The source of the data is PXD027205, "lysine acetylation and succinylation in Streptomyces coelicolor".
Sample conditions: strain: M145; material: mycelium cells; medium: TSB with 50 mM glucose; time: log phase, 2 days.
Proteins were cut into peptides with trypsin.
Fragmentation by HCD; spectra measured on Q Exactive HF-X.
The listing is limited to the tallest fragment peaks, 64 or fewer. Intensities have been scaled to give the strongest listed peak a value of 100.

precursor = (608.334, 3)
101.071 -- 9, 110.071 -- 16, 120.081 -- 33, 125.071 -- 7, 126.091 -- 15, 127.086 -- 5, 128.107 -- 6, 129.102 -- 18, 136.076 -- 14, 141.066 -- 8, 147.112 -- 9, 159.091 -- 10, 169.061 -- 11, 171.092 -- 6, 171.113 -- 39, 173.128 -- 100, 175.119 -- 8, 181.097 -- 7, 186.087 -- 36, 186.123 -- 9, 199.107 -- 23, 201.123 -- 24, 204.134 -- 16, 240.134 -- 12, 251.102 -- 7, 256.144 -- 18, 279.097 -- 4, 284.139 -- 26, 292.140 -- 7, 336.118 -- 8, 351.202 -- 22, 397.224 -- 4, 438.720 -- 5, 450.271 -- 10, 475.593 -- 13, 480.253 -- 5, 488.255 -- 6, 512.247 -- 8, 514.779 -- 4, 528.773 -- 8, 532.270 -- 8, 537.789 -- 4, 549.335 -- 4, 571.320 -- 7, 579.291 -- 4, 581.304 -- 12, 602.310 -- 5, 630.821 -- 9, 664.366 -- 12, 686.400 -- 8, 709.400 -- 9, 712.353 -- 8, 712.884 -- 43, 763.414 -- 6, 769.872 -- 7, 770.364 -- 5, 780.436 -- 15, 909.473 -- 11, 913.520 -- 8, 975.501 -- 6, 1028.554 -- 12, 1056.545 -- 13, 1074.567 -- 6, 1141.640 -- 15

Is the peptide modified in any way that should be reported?
Yes, acetylation on K10.

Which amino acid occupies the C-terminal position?
Lysine, written K.

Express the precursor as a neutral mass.
First m/z − 1.00728, then × 3: 1821.980 Da.

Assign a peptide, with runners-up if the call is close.
TVPTPWLDGK[Acetyl]HVVFGK
Probability: 99%

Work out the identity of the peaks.
y1+ 147.11
y2+ 204.13
y3+ 351.20
y4+ 450.27
y5+ 549.34
y6+ 686.40
y8+ 913.52
y9+ 1028.55
y9++ 514.78
y10+ 1141.64
y10++ 571.32
y11++ 664.37
y12++ 712.88
y13++ 763.41
b2+ 201.12
y1-H2O+ 129.10
y2-H2O+ 186.12
a2+ 173.13
internal PT-CO 171.11
internal PT-H2O 181.10
internal PT 199.11
internal PW-CO 256.14
internal PW 284.14
internal PWL 397.22
internal PWLD 512.25
imm H 110.07
imm F 120.08
imm K(ac)-NH3 126.09
imm W 159.09

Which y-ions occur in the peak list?
y1, y2, y3, y4, y5, y6, y8, y9, y10, y11, y12 and y13.

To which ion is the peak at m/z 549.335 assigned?
Identity of m/z 549.335: y5+ - the last 5 residues (VVFGK), charge 1+.

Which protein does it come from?
Peptidyl-prolyl cis-trans isomerase (cypH, Q93J09), residues 116 to 131.